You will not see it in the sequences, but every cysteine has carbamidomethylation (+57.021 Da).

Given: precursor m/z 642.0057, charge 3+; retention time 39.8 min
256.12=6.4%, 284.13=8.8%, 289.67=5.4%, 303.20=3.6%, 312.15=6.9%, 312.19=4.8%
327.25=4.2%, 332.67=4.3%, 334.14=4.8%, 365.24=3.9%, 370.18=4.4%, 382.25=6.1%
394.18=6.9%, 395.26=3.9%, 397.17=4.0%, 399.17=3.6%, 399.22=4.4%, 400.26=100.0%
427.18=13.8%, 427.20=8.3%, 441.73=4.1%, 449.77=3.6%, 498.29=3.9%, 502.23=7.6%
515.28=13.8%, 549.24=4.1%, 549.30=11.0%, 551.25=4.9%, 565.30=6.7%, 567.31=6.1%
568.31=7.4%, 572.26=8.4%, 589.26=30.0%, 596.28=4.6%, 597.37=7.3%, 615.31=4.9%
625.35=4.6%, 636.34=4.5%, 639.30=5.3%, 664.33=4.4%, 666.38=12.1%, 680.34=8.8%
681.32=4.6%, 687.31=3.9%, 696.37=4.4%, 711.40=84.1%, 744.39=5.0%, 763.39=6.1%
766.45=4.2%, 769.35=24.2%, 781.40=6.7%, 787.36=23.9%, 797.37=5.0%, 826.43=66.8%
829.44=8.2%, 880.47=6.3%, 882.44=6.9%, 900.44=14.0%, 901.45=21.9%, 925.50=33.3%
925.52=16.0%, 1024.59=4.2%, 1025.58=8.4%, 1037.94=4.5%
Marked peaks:
- 303.20: y3
- 400.26: y4
- 515.28: y5
- 711.40: y7
- 826.43: y8
- 925.50: y9
- 334.14: b3
- 502.23: b5
- 589.26: b6
- 787.36: b8
- 900.44: b9
- 880.47: y18-NH3^2
- 769.35: b8-H2O
- 882.44: b9-H2O
- 636.34: precursor-NH3^3
- 284.13: internal ADP
- 312.15: internal VDP
- 427.18: internal DPVD
- 565.30: internal PVDPGV
- 567.31: internal PASPTL
- 625.35: internal PTLVVD
Rank 1: FADPASPTLVVDPVDPGVK
Chance of being right: 99%
Could also be: none found
PTMs: none
Mass error: -1.9 ppm
Share of listed intensity explained: 64%
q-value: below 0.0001
Protein's organism: Caulobacter vibrioides
Order not shown by the fragments: F1-D3, P4-A5, P7-T8, P13-V14, G17-K19

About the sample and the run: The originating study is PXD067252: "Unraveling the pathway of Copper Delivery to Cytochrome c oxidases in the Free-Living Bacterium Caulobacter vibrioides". The origin of the sample is Caulobacter vibrioides NA1000. Experimental condition: strain: NA1000; material: whole cells. Digestion protease: trypsin. The peptides were measured on timsTOF Pro.